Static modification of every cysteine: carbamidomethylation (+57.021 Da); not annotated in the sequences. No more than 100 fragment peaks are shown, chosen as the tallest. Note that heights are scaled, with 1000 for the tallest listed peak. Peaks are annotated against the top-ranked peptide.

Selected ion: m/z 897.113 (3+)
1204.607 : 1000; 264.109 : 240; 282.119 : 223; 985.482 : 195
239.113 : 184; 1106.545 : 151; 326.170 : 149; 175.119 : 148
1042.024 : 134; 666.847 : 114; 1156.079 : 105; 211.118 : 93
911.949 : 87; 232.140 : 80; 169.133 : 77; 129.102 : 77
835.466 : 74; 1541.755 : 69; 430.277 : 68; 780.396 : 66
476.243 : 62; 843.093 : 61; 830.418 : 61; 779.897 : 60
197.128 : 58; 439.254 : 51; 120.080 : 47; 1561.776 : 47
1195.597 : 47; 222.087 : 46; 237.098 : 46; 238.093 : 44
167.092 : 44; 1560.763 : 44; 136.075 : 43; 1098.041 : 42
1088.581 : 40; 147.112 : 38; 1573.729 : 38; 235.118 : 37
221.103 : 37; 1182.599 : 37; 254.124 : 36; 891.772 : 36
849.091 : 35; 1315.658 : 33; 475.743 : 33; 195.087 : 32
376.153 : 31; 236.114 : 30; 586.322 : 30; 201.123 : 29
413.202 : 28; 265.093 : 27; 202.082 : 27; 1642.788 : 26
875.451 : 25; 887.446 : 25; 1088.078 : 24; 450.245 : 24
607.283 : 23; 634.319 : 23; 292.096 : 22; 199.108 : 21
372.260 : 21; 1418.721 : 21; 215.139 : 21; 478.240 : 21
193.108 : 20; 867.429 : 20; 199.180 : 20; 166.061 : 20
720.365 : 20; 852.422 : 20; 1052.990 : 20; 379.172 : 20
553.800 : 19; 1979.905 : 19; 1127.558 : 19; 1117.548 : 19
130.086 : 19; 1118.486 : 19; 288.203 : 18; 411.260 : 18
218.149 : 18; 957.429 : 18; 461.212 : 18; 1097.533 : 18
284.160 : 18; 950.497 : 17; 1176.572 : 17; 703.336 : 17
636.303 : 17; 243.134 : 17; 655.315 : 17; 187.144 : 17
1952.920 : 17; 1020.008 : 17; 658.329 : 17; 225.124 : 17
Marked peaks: 175.12 is y1 +R, 288.20 is y2 +I, 430.28 is y4 +AA, 835.47 is y7 +YLE, 950.50 is y8 +D, 553.80 is y9^2 +R, 666.85 is y11^2 +PE, 779.90 is y13^2 +PE, 830.42 is y14^2 +T, 911.95 is y15^2 +Y, 985.48 is y16^2 +F, 1042.02 is y17^2 +I, 1106.55 is y18^2 +E, 1156.08 is y19^2 +V, 1204.61 is y20^2 +P, 849.09 is y21^3 +H, 282.12 is b2 +(+43.01)-TH, 379.17 is b3 +P, 478.24 is b4 +V, 607.28 is b5 +E, 720.37 is b6 +I, 867.43 is b7 +F, 1088.58 is y9-H2O, 1315.66 is y11-NH3, 658.33 is y11-NH3^2, 1541.76 is y13-NH3, 1642.79 is y14-NH3, 1952.92 is y16-NH3, 1097.53 is y18-H2O^2, 1098.04 is y18-NH3^2, 1195.60 is y20-H2O^2, 264.11 is b2-H2O, 254.12 is a2, 450.25 is a4, 169.13 is int. PV-CO, 197.13 is int. PV, 199.11 is int. TP, 215.14 is int. EI-CO, 225.12 is int. EI-H2O, 235.12 is int. HP, 243.13 is int. EI, 326.17 is int. PVE, 439.25 is int. PVEI, 586.32 is int. PVEIF, 120.08 is Imm-F, 136.08 is Imm-Y, 780.40 is y13^2 iso1
Interpretation: (+43.01)-THPVEIFYTPEPERDYLEAAIR, secure
Explained intensity: 68%
Residues the ladder does not order: P10-E11, P12-E13, Y16-E18

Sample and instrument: Source organism: Homo sapiens. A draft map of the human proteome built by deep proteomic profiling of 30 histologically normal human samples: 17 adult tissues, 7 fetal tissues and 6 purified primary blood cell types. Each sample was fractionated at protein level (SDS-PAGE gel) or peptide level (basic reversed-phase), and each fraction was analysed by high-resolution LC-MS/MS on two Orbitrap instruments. The sample was digested using trypsin. Fragmentation was done with HCD.